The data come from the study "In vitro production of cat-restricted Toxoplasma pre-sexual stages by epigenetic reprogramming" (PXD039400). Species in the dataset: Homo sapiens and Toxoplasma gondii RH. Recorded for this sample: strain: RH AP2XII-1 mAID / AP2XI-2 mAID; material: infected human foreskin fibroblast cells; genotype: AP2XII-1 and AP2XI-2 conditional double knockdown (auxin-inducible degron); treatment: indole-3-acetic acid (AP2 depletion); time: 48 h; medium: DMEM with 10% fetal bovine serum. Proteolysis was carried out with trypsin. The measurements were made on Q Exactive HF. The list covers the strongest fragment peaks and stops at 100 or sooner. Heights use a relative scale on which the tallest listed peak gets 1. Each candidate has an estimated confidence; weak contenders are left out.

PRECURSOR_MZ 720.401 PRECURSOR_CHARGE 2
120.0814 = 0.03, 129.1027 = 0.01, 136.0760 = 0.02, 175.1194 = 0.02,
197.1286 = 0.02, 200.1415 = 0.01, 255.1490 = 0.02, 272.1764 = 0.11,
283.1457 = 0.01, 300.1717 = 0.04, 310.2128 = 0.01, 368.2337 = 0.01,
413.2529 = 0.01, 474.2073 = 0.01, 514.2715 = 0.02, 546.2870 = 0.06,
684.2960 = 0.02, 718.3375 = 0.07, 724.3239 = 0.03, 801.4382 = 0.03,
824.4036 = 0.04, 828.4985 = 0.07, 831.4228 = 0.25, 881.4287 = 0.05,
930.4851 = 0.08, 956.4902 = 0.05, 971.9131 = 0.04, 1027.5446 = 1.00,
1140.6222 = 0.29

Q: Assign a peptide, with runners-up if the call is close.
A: WILPVLGDLEER
P(correct): 99%

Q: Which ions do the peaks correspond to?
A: [(175.1194, "y1"), (197.1286, "internal-PV"), (272.1764, "a2"), (300.1717, "b2"), (310.2128, "internal-LPV"), (413.2529, "b3"), (514.2715, "y9(2+)"), (546.2870, "y4"), (718.3375, "y6"), (831.4228, "y7"), (930.4851, "y8"), (1027.5446, "y9"), (1140.6222, "y10")]

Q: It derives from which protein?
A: Lysophospholipase, putative (BN1205_033790, B9QG70, Toxoplasma gondii), residues 926 to 937.

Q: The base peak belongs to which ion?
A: m/z 1027.5446 is labelled y9, which refers to the last 9 residues (PVLGDLEER), charge 1+.

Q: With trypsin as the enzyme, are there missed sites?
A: Missed cleavages: none.